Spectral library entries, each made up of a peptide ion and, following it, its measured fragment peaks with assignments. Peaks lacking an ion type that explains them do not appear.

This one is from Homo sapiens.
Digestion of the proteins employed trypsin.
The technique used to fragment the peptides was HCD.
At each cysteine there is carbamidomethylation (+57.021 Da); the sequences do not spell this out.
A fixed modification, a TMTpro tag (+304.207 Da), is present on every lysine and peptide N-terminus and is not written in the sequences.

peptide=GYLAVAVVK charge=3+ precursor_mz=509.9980
• ion at 136.076, 100 <Y immonium>
• ion at 305.215, 31 <cleaved tag>
• ion at 451.321, 33 <y1>
• ion at 525.301, 13 <b2>
• ion at 550.390, 26 <y2>
• ion at 638.384, 27 <b3>
• ion at 649.458, 7 <y3>
• ion at 709.421, 53 <b4>
• ion at 808.490, 10 <b5>
• ion at 879.526, 10 <b6>
Posterior probability: 99%

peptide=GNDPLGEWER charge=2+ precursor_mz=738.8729
• ion at 158.092, 2 <y1-NH3>
• ion at 159.091, 6 <W immonium>
• ion at 175.119, 16 <y1>
• ion at 268.165, 2 <internal PLG>
• ion at 287.135, 2 <y2-NH3>
• ion at 305.215, 3 <cleaved tag>
• ion at 397.207, 4 <internal PLGE>
• ion at 473.213, 3 <y3-NH3>
• ion at 476.279, 2 <b2>
• ion at 490.239, 8 <y3>
• ion at 591.306, 25 <b3>
• ion at 676.303, 3 <y5>
• ion at 712.330, 2 <internal PLGEWE>
• ion at 801.441, 2 <b5>
• ion at 858.462, 2 <b6>
• ion at 868.426, 3 <y7-H2O>
• ion at 869.414, 7 <y7-NH3>
• ion at 886.438, 100 <y7>
• ion at 987.505, 4 <b7>
Posterior probability: 99%